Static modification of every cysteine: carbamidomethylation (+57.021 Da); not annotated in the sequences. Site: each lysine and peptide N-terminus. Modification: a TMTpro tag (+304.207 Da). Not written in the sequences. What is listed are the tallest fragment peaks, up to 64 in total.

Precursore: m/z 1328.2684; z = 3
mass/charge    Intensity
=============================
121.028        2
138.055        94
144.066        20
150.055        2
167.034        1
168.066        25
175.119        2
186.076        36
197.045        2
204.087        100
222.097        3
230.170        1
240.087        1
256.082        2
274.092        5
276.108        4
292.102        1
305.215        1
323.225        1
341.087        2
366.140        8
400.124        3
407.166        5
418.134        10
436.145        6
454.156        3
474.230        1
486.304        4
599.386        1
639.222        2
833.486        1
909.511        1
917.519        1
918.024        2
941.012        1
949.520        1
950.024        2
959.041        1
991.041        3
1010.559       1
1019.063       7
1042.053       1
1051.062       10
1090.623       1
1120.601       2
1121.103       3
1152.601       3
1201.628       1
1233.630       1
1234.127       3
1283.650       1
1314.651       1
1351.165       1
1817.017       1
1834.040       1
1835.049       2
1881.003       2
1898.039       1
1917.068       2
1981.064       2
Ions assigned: y1 +R at 175.119 | y4 +PTL at 486.304 | y5 +L at 599.386 | y7 +SF at 833.486 | y10 +GSL at 1090.623 | b8 at 1152.601 | HexNAc fragment at 138.055 | HexNAc fragment at 144.066 | HexNAc-2H2O at 168.066 | HexNAc-H2O at 186.076 | HexNAc at 204.087 | NeuAc-H2O at 274.092 | NeuAc at 292.102 | HexHexNAc at 366.140 | Y0^2+ at 949.520 | Y1^2+ at 1051.062 | Y3^2+ at 1233.630 | Y4^2+ at 1314.651 | Y0 at 1898.039 | whole tag at 305.215 | Y0^2+ M+1 at 950.024 | Y3^2+ M+1 at 1234.127
Proposed peptides:
#1 M[+15.9949]IENGSLSFLPTLR, glycosylated (about 2085 Da of glycan, composition uncertain)	0.90

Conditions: Sample organism: Homo sapiens. Conditions of this sample: material: aortic valve leaflet; extract: guanidine HCl extract, glycopeptide enriched (HILIC-Z); multiplexed groups: control valve, noncalcified and calcified regions of diseased valve, pooled reference. The protease here was trypsin. Mass spectrometer: Orbitrap Ascend. Fragmentation method: HCD.